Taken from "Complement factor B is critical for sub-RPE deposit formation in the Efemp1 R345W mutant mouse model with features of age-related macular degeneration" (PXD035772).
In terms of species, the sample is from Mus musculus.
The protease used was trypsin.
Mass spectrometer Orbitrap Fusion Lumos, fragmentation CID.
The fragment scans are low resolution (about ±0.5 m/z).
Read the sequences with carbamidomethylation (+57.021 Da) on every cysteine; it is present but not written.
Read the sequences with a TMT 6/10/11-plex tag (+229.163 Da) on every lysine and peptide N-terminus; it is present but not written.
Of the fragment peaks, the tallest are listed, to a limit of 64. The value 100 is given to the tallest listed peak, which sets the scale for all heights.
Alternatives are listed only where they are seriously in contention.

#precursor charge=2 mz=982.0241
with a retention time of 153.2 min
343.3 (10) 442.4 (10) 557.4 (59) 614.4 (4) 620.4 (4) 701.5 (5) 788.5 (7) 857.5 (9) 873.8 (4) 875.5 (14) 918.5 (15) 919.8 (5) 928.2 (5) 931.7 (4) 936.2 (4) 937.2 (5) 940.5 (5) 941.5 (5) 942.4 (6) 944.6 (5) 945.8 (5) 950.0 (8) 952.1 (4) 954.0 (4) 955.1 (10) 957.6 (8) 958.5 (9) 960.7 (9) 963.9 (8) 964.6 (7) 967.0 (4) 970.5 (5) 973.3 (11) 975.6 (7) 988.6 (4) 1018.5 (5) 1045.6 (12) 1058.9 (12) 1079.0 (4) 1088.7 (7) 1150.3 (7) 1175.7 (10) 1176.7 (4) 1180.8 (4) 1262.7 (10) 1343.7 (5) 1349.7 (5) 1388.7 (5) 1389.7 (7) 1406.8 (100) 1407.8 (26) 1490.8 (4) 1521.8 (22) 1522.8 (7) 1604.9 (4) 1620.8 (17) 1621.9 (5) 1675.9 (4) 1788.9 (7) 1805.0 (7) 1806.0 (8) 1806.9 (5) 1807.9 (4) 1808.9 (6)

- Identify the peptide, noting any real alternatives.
  LVDGSSSLGPSNFNAIR, high, 99%

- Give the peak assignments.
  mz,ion
620.4,y5
918.5,y8
975.6,y9
1088.7,y10
1175.7,y11
1262.7,y12
1349.7,y13
1406.8,y14
1521.8,y15
1620.8,y16
343.3,b1
442.4,b2
557.4,b3
614.4,b4
701.5,b5
788.5,b6
875.5,b7
988.6,b8
1045.6,b9
1343.7,b12
1490.8,b13
1604.9,b14
1675.9,b15
1788.9,b16
957.6,y9-H2O
958.5,y9-NH3
1388.7,y14-H2O
1389.7,y14-NH3
857.5,b7-H2O
970.5,b8-H2O
960.7,a8
973.3,precursor-H2O^2
1176.7,y11 iso1
1407.8,y14 iso1
1522.8,y15 iso1
1621.9,y16 iso1